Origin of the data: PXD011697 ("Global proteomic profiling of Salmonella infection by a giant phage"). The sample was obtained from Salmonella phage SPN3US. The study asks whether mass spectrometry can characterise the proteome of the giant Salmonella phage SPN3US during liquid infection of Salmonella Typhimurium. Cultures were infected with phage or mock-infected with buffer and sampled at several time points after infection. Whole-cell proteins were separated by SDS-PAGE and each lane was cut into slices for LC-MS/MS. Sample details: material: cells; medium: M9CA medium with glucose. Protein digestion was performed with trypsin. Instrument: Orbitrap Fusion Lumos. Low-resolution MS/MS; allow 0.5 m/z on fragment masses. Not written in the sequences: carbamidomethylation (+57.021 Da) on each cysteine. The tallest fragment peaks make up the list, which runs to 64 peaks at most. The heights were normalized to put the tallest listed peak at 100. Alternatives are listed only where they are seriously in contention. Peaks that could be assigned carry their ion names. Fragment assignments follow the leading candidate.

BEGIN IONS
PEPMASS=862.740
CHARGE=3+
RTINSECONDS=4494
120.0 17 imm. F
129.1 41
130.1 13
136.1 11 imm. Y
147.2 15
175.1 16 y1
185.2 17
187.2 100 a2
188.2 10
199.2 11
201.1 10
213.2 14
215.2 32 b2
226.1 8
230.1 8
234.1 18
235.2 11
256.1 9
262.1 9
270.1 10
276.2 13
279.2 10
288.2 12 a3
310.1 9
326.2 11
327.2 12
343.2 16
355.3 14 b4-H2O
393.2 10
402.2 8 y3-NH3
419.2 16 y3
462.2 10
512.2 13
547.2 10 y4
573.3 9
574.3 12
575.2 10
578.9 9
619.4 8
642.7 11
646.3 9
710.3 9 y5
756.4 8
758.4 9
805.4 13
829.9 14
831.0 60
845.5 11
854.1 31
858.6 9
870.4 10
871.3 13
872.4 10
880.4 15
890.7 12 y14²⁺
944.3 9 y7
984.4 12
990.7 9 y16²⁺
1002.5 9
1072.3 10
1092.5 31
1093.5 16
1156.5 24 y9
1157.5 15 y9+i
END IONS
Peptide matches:
1) TLTGM[+15.9949]SSINFSFKPDAYYQPM[+15.9949]R (prob. 90%)
Mods: oxidation on M5 and oxidation on M21
Formula: C115H172N28O36S2
Theoretical neutral mass: 2585.1930 Da
Intensity explained: 32%
Bond coverage: 9 of 21
Protein match: Putative tail sheath protein (SPN3US_0256, G5DEZ9)
Protein positions: 247-268
Taxon: Salmonella phage
Order not fixed by the main ion series: T1-L2, T3-S6, S7-I8, N9-K13, P14-D15, A16-Y17, P20-M21